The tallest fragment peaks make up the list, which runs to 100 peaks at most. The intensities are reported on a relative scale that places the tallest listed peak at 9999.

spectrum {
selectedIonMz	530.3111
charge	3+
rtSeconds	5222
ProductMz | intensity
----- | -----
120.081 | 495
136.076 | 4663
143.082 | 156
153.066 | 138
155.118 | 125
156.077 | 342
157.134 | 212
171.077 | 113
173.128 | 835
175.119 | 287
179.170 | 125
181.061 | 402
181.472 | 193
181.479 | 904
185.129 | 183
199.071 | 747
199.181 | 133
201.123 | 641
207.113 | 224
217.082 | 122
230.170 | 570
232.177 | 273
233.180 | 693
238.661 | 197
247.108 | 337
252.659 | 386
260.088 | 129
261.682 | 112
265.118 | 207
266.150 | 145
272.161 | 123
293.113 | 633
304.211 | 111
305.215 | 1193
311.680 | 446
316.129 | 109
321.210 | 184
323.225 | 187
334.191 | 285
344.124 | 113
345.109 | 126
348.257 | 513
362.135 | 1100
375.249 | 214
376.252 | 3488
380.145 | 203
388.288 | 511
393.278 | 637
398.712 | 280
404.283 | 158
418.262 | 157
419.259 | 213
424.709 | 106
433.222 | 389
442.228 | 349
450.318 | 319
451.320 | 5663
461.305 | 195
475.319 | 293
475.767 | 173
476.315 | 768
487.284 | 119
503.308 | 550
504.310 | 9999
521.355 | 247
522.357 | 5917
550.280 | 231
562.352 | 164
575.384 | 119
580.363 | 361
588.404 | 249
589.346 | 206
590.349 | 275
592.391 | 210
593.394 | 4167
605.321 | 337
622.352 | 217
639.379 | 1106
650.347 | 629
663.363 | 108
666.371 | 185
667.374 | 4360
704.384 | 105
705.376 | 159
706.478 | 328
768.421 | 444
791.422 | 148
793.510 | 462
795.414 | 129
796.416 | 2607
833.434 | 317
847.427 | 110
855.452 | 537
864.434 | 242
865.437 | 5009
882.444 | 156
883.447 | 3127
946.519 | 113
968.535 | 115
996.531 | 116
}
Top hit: (+304.21)-AQYESLAAK(+304.21), probability 0.70 or (+304.21)-AQYESIAAK(+304.21), probability 0.30
These differ only by I and L, which have the same mass.
Annotated peaks (first sequence):
y1	451.320
y2	522.357
y2++	261.682
y3	593.394
y4	706.478
y5	793.510
b1	376.252
b2	504.310
b3	667.374
b4	796.416
b5	883.447
b6	996.531
y3-H2O	575.384
b2-NH3	487.284
b3-NH3	650.347
b5-H2O	865.437
a1	348.257
a2	476.315
a3	639.379
a4	768.421
a5	855.452
a6	968.535
AA internal	143.082
LA-CO internal	157.134
SL-CO internal	173.128
LA internal	185.129
ES-H2O internal	199.071
SL internal	201.123
ES internal	217.082
YE-CO internal	265.118
SLA internal	272.161
YE internal	293.113
YES-H2O internal	362.135
YES internal	380.145
imm Y	136.076
cleaved tag	305.215

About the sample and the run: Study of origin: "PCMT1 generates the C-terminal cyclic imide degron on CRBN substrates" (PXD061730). The study's record names Homo sapiens and Mus musculus. Experimental condition: run type: fraction series; material: hippocampus; tmt channels: wild type and Crbn knockout mice (4 each); fraction: 7. Digestion protease: trypsin. Measured on Orbitrap Eclipse (HCD).